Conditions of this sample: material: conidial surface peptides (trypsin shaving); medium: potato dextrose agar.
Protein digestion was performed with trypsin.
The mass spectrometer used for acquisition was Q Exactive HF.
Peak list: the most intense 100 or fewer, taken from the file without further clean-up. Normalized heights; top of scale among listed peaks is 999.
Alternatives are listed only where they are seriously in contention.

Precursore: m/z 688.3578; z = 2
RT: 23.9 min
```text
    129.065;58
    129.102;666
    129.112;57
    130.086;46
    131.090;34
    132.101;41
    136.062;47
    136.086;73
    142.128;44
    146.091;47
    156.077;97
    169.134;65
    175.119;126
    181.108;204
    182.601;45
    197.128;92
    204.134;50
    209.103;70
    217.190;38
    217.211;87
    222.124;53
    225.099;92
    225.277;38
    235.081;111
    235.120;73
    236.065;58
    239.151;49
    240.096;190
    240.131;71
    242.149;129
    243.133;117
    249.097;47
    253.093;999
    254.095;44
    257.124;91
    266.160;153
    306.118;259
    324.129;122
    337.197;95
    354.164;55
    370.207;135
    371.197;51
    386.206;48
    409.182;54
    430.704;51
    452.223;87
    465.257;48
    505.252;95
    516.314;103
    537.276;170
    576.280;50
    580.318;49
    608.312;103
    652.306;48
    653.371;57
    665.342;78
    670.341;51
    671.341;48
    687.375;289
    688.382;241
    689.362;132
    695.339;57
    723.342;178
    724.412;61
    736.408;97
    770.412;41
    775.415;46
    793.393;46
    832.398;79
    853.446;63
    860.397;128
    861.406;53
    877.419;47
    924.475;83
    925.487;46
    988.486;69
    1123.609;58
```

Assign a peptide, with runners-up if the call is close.
HDAKAEAHKQQI
Conf.: very high
Also possible: none

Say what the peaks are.
132.101 -> y1; 516.314 -> y4; 653.371 -> y5; 724.412 -> y6; 853.446 -> y7; 924.475 -> y8; 1123.609 -> y10; 253.093 -> b2; 324.129 -> b3; 452.223 -> b4; 652.306 -> b6; 723.342 -> b7; 860.397 -> b8; 430.704 -> b8++; 988.486 -> b9; 242.149 -> y2-H2O; 243.133 -> y2-NH3; 370.207 -> y3-H2O; 371.197 -> y3-NH3; 235.081 -> b2-H2O; 306.118 -> b3-H2O; 505.252 -> b5-H2O; 225.099 -> a2; 832.398 -> a8; 181.108 -> int. AH-CO; 209.103 -> int. AH; 257.124 -> int. QQ; 266.160 -> int. HK; 337.197 -> int. AHK; 409.182 -> int. AEAH; 465.257 -> int. AHKQ; 254.095 -> b2 isotope; 861.406 -> b8 isotope

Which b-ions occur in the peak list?
b2, b3, b4, b6, b7, b8 and b9.

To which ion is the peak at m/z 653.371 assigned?
Assignment for m/z 653.371: y5, i.e. the last 5 residues (HKQQI), charge 1+.

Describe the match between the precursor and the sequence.
Theoretical m/z 688.3575; mass error +0.5 ppm.

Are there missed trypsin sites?
The enzyme failed to cut after K4 and K9, giving a count of 2.